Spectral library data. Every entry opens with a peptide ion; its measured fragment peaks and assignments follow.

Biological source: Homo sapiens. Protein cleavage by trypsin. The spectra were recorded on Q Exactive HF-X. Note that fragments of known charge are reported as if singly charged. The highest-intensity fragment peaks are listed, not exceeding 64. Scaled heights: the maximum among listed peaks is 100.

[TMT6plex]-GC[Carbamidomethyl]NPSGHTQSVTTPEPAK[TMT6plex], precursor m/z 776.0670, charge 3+
peak 110.071 / 21 = imm. H
peak 167.093 / 3 = internal GH-CO
peak 195.088 / 2 = internal GH
peak 199.108 / 4 = internal TP
peak 227.103 / 7 = internal PE
peak 230.114 / 4 = internal TQ
peak 230.170 / 15 = cleaved tag
peak 239.114 / 2 = internal HT
peak 299.135 / 2 = internal NPS
peak 317.146 / 1 = internal TQS
peak 376.276 / 23 = y1
peak 388.241 / 3
peak 447.221 / 3 = b2
peak 447.313 / 6 = y2
peak 479.223 / 2
peak 520.251 / 7
peak 533.270 / 3 = a3
peak 543.364 / 1
peak 544.366 / 100 = y3
peak 561.265 / 23 = b3
peak 562.759 / 4
peak 597.279 / 2
peak 655.397 / 4 = y4-H2O
peak 673.409 / 7 = y4
peak 712.419 / 2
peak 717.356 / 2 = a5
peak 727.340 / 3 = b5-H2O
peak 745.351 / 11 = b5
peak 762.380 / 2
peak 770.461 / 70 = y5
peak 774.376 / 2 = a6
peak 802.372 / 32 = b6
peak 871.510 / 12 = y6
peak 911.435 / 31 = a7
peak 939.431 / 39 = b7
peak 972.556 / 19 = y7
peak 994.472 / 8
peak 996.449 / 7
peak 1012.481 / 10 = a8
peak 1022.467 / 23 = b8-H2O
peak 1040.478 / 41 = b8
peak 1057.504 / 7
peak 1071.626 / 3 = y8
peak 1086.535 / 1
peak 1140.543 / 6 = a9
peak 1150.526 / 28 = b9-H2O
peak 1158.658 / 4 = y9
peak 1168.537 / 26 = b9
peak 1209.563 / 4
peak 1211.544 / 2
peak 1219.544 / 15
peak 1227.573 / 8 = a10
peak 1237.558 / 58 = b10-H2O
peak 1255.569 / 33 = b10
peak 1291.611 / 3
peak 1308.631 / 8
peak 1319.615 / 5
peak 1326.642 / 6 = a11
peak 1336.628 / 15 = b11-H2O
peak 1354.635 / 7 = b11
peak 1419.659 / 6
peak 1437.675 / 18 = b12-H2O
peak 1503.696 / 1
peak 1520.708 / 5
Confidence: 99%

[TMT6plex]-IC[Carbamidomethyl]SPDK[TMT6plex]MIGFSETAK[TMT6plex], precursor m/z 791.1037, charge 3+
peak 110.071 / 5
peak 120.081 / 2 = imm. F
peak 136.076 / 2
peak 173.150 / 4
peak 175.119 / 4
peak 175.156 / 2
peak 176.160 / 4
peak 186.153 / 2
peak 188.160 / 4
peak 230.170 / 64 = cleaved tag
peak 248.180 / 4
peak 315.259 / 13 = a1
peak 343.254 / 16 = b1
peak 376.276 / 16 = y1
peak 447.313 / 8 = y2
peak 475.290 / 2 = a2
peak 503.285 / 9 = b2
peak 548.361 / 10 = y3
peak 562.322 / 4 = a3
peak 590.318 / 8 = b3
peak 677.404 / 4 = y4
peak 764.436 / 10 = y5
peak 785.770 / 2
peak 802.397 / 18 = b5
peak 911.505 / 3 = y6
peak 968.526 / 18 = y7
peak 1003.530 / 2
peak 1081.610 / 7 = y8
peak 1133.567 / 5
peak 1159.655 / 14 = b6
peak 1212.650 / 4 = y9
peak 1246.651 / 2
peak 1262.699 / 10 = a7
peak 1290.696 / 20 = b7
peak 1375.785 / 6 = a8
peak 1403.779 / 11 = b8
peak 1412.780 / 7
peak 1460.801 / 10 = b9
peak 1517.772 / 6
peak 1569.911 / 20 = y10
peak 1579.876 / 6
peak 1608.874 / 3
peak 1625.858 / 2
peak 1666.912 / 2 = y11-H2O
peak 1694.900 / 3 = b11
peak 1781.988 / 8 = y12
peak 1795.949 / 2 = a12
peak 1823.936 / 6 = b12
peak 1869.023 / 5 = y13
peak 1872.915 / 2
peak 1906.979 / 2 = b13-H2O
peak 1924.993 / 4 = b13
peak 1996.023 / 2 = b14
peak 2013.037 / 3
peak 2029.049 / 11 = y14
peak 2056.038 / 5
peak 2060.045 / 2
peak 2063.060 / 2
peak 2142.134 / 7
peak 2169.140 / 2
peak 2196.156 / 8
peak 2199.157 / 2
peak 2214.170 / 69
peak 2371.299 / 100 = parent
Confidence: 99%